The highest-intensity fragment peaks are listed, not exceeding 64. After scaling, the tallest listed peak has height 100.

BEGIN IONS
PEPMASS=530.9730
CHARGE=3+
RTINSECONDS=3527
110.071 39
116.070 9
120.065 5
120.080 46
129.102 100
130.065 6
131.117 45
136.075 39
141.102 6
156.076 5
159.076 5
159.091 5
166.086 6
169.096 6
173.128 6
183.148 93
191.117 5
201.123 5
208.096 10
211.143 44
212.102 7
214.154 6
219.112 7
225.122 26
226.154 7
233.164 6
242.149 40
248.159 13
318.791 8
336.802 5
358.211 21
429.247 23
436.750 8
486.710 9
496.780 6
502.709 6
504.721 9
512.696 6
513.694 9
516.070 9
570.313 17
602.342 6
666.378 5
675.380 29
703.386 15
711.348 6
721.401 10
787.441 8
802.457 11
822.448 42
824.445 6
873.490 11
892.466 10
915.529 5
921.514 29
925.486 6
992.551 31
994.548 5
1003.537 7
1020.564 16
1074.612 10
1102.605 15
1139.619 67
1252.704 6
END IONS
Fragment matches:
- y1 +T, 120.065
- y2 +K, 248.159
- y6, 721.401
- y7 +T, 822.448
- y8 +V, 921.514
- y9 +A, 992.551
- y9++, 496.780
- y10 +F, 1139.619
- y10++, 570.313
- y11 +I, 1252.704
- y12++ +P, 675.380
- b2 +IQ, 242.149
- y2-NH3++, 116.070
- y6-H2O, 703.386
- y12-H2O++, 666.378
- b2-NH3, 225.122
- a2, 214.154
- internal PIF, 358.211
- internal PIFA, 429.247
- immonium F, 120.080
Peptide call: IQPIFAVTSRMVKT, very strong, 99%
Molecular formula: C72H123N19O19S
Theoretical neutral mass: 1589.8963 Da
Mass error: +0.5 ppm
Backbone bonds with an ion: 9 of 13
Observed mass: 1589.897 Da

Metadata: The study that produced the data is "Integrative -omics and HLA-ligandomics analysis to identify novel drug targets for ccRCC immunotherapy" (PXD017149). The sample was taken from Homo sapiens. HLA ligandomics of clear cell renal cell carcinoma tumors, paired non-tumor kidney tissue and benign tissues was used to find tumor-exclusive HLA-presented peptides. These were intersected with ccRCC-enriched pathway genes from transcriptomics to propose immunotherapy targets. A protease was not used on the sample before the peptides were measured. Acquisition details: instrument LTQ Orbitrap, fragmentation HCD.